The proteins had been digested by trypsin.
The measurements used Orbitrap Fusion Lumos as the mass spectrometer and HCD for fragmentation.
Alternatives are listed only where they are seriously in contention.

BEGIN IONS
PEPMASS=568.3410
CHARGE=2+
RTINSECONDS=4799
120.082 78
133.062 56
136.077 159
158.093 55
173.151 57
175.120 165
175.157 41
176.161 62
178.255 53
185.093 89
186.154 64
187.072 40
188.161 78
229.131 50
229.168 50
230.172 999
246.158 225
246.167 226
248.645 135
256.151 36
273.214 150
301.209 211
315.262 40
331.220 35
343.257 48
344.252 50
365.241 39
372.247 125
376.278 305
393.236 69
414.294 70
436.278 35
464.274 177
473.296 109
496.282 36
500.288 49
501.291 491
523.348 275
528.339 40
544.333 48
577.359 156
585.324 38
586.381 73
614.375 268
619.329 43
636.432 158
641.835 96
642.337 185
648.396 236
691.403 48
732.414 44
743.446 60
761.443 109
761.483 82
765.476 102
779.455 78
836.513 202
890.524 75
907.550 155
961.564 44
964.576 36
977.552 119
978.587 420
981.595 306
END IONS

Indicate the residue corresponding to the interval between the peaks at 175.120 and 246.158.
That is a gap of 71.038, so it matches alanine (A) (residue mass 71.037).

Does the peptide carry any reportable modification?
Yes, record a TMT 6/10/11-plex tag on the N-terminus.

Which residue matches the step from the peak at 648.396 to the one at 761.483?
They sit 113.087 apart, and that matches leucine or isoleucine (L/I) (residue mass 113.084).

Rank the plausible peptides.
  (tmt)-YALALEAR: almost certain, 99%

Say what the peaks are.
136.077 → Y immonium
158.093 → y1-NH3
175.120 → y1
229.131 → y2-NH3
230.172 → intact tag
246.158 → y2
365.241 → a1
393.236 → b1
436.278 → a2
464.274 → b2
577.359 → b3
648.396 → b4
743.446 → y7
761.483 → b5
890.524 → b6
961.564 → b7

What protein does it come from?
Glutamate 5-kinase (proB, Q24XR7), residues 87 to 94.

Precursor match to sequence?
Against the calculated m/z of 568.3373, the error is +6.6 ppm.

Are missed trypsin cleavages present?
The peptide contains none.